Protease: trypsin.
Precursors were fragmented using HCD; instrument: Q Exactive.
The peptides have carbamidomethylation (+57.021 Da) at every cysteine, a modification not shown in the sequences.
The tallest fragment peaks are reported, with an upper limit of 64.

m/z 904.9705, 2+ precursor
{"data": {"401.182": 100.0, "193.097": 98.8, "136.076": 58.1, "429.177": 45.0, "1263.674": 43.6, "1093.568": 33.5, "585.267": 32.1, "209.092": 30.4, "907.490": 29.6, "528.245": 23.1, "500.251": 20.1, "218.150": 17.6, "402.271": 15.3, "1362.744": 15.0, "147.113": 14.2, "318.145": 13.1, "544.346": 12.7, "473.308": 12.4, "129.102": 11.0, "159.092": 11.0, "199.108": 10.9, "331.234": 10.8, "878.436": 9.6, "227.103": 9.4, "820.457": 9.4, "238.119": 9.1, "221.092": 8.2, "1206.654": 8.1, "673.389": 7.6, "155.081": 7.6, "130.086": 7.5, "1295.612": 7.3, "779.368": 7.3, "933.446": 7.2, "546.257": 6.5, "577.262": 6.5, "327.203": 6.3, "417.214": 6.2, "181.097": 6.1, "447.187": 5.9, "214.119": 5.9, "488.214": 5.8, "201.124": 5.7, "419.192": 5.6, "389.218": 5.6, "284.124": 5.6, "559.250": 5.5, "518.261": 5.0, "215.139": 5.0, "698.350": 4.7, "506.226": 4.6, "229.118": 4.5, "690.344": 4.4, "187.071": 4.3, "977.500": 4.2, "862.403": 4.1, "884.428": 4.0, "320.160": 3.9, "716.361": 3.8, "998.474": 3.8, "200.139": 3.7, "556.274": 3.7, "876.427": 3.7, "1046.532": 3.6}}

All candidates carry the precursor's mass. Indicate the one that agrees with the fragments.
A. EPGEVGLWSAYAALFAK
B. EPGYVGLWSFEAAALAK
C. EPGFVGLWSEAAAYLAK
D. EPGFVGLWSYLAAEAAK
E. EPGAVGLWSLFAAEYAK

Option: B; peptide: EPGYVGLWSFEAAALAK. The matched b and y ions number 4 for A, 18 for B, 5 for C, 5 for D and 4 for E.

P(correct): 0.99
Annotation:
ion	m/z
int GY-CO	193.097
Y immonium	136.076
b4-H2O	429.177
y12	1263.674
y10	1093.568
b6-H2O	585.267
b2-H2O	209.092
y9	907.490
b5-H2O	528.245
y2	218.150
y4	402.271
y13	1362.744
y1	147.113
int PGY	318.145
y6	544.346
y5	473.308
y1-H2O	129.102
W immonium	159.092
a2	199.108
y3	331.234
b2	227.103
y8	820.457
int GY	221.092
y11	1206.654
y7	673.389
int PG	155.081
y1-NH3	130.086
b5	546.257
int AAAL	327.203
int PGYV	417.214
b4	447.187
int AAA	214.119
y2-NH3	201.124
a4	419.192
b3	284.124
a5	518.261
b7-H2O	698.350
b8-H2O	884.428
int GYV	320.160
b7	716.361
y2-H2O	200.139